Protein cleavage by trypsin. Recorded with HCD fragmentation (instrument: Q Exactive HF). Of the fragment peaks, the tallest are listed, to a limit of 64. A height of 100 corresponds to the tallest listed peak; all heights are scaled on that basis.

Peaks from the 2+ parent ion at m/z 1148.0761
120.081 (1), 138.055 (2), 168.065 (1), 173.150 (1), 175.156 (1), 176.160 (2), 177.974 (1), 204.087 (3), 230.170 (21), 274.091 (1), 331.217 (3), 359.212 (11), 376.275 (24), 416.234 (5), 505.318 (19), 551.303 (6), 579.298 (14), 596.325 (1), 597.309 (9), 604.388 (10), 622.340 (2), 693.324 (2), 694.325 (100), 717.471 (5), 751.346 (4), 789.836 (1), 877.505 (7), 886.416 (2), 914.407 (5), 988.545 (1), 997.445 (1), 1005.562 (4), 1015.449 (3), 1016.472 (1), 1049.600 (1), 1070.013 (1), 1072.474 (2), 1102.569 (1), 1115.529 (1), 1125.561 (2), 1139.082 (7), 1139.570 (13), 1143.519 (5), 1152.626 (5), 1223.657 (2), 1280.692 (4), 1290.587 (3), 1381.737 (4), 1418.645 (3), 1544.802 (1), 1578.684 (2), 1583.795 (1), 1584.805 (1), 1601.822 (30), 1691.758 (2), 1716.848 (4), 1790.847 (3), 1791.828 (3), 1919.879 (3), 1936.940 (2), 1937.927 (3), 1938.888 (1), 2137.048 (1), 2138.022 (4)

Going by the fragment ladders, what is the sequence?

With a charge of 2+, the precursor at m/z 1148.0761 amounts to 2294.138 Da as a neutral molecule.

Beginning at water plus a proton (19.018), read the y ions from the C-terminus:
y1 376.275: +357.257 = K(+229.16)
y2 505.318: +129.043 = E
y3 604.388: +99.070 = V
y4 717.471: +113.083 = L/I
y5 877.505: +160.034 = C(+57.02)
y6 1005.562: +128.057 = Q
y7 1152.626: +147.064 = F
y8 1223.657: +71.031 = A
y9 1280.692: +57.035 = G
y10 1381.737: +101.045 = T
y11 1544.802: +163.065 = Y
y12 1601.822: +57.020 = G
y13 1716.848: +115.026 = maybe D
y15 1936.940: +220.092 = a gap that could be G + Y
From the last y ion to the whole peptide (MH+): 358.20 = E with the terminal +229.16

The b series is read from the N-terminus and starts from a proton (1.007):
b1 359.212: +358.205 = E with the terminal +229.16
b2 416.234: +57.022 = G
b3 579.298: +163.064 = Y
b4 694.325: +115.027 = maybe D
b5 751.346: +57.021 = G
b6 914.407: +163.061 = Y
b7 1015.449: +101.042 = T
b8 1072.474: +57.025 = G
b9 1143.519: +71.045 = A
b10 1290.587: +147.068 = F
b11 1418.645: +128.058 = Q
b12 1578.684: +160.039 = C(+57.02)
b13 1691.758: +113.074 = L/I
b15 1919.879: +228.121 = a gap that could be D + L/I, or E + V
What is left from the last b ion to MH+ less water: 357.26 = K(+229.16)

These steps get as far as [+229.1629]-EGY(115.027 Da)GYTGAFQC[+57.0215]LVEK[+229.1629], leaving the gaps open. I and L are not distinguished.

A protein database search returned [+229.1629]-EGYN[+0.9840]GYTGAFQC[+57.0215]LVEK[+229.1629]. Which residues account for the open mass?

Gap 115.027 -> N[+0.9840] (115.027)
Whole peptide: calculated 2294.129 Da, measured 2294.138.

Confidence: very high, 99%
Identified fragments: b4 at 694.325 | y12 at 1601.822 | y1 at 376.275 | whole tag at 230.170 | y2 at 505.318 | b3 at 579.298 | precursor-NH3^2 at 1139.570 | b1 at 359.212 | y3 at 604.388 | y5 at 877.505 | a3 at 551.303 | b2 at 416.234 | y4 at 717.471 | b6 at 914.407 | y7 at 1152.626 | b9 at 1143.519 | y9 at 1280.692 | y13 at 1716.848 | y6 at 1005.562 | b5 at 751.346 | y10 at 1381.737 | b10 at 1290.587 | b7 at 1015.449 | b11 at 1418.645 | a1 at 331.217 | b14 at 1790.847 | b15 at 1919.879 | y15 M+1 at 1937.927 | b13 at 1691.758 | a6 at 886.416 | b8 at 1072.474 | b12 at 1578.684 | y15 at 1936.940 | y8 at 1223.657 | y12-NH3 at 1584.805 | y11 at 1544.802 | a9 at 1115.529 | imm F at 120.081 | b7-H2O at 997.445 | y12-H2O at 1583.795 | y6-NH3 at 988.545